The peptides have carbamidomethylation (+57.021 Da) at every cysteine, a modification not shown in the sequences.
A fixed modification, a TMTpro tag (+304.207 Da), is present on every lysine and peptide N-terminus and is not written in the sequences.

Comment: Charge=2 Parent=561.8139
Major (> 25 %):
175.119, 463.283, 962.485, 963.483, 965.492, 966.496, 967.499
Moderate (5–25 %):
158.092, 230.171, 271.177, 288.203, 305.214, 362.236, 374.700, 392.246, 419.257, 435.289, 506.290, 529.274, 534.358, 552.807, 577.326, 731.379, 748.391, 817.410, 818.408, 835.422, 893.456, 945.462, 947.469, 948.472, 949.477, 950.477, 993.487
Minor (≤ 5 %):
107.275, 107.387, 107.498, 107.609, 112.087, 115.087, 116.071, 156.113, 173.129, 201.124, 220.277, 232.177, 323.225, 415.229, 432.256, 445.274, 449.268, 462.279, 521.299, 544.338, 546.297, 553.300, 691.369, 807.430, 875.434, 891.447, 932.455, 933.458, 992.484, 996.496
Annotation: 175.119 (y1), 288.203 (y2), 432.256 (y4), 546.297 (y5), 731.379 (y8), 392.246 (b1), 449.268 (b2), 506.290 (b3), 577.326 (b4), 691.369 (b5), 748.391 (b6), 835.422 (b7), 158.092 (y1-NH3), 271.177 (y2-NH3), 415.229 (y4-NH3), 529.274 (y5-NH3), 817.410 (b7-H2O), 807.430 (a7), 552.807 (prec-H2O^2+), 553.300 (prec-NH3^2+), 112.087 (imm(R-NH3)), 305.214 (tag ion)
Best candidate: SGGANGSIR
Reliability: 0.99
Elemental formula: C39[13C]7H80N14[15N]2O16
Calculated monoisotopic mass: 1121.6114 Da
Precursor mass error: +1.7 ppm
Intensity explained: 23%
Bond coverage: 8 of 8
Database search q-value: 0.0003

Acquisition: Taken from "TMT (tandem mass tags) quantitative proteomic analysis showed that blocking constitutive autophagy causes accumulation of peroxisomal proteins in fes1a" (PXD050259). Taxonomy: Arabidopsis thaliana. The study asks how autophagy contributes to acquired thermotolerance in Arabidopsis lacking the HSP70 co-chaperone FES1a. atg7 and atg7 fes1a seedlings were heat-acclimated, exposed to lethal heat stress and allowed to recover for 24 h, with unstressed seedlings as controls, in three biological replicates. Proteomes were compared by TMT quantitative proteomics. The sample: material: seedlings; medium: MS solid medium. The digestion used trypsin. The peptide ions were fragmented by HCD; the mass spectrometer was Q Exactive HF.